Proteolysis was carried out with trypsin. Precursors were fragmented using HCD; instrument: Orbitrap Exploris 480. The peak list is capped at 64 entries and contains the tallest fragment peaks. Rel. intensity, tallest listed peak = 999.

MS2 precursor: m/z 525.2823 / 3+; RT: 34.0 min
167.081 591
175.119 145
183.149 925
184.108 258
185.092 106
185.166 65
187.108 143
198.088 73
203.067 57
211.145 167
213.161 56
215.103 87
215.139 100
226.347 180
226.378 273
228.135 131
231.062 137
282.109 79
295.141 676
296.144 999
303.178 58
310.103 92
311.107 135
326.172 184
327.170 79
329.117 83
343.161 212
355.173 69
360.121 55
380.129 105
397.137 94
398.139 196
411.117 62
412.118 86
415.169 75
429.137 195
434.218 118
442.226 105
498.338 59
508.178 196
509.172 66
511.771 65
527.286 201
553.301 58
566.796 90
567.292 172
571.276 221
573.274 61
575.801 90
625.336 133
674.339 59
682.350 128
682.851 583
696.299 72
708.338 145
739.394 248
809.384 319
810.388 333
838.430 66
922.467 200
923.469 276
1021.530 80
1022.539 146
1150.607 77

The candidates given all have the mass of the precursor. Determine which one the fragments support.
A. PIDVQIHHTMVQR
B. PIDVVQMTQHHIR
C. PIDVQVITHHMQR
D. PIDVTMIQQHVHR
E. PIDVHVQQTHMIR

Option: C; peptide: PIDVQVITHHMQR. Totals of matched b and y ions: 7 for A, 5 for B, 12 for C, 4 for D and 4 for E.

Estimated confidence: very high, 99%
Matched peaks:
175.119 y1 +R
303.178 y2 +Q
434.218 y3 +M
571.276 y4 +H
708.338 y5 +H
809.384 y6 +T
922.467 y7 +I
1021.530 y8 +V
682.350 y11++ +DVQ
211.145 b2 +PI
326.172 b3 +D
553.301 b5 +VQ
183.149 a2
343.161 internal-DVQ
810.388 y6 iso1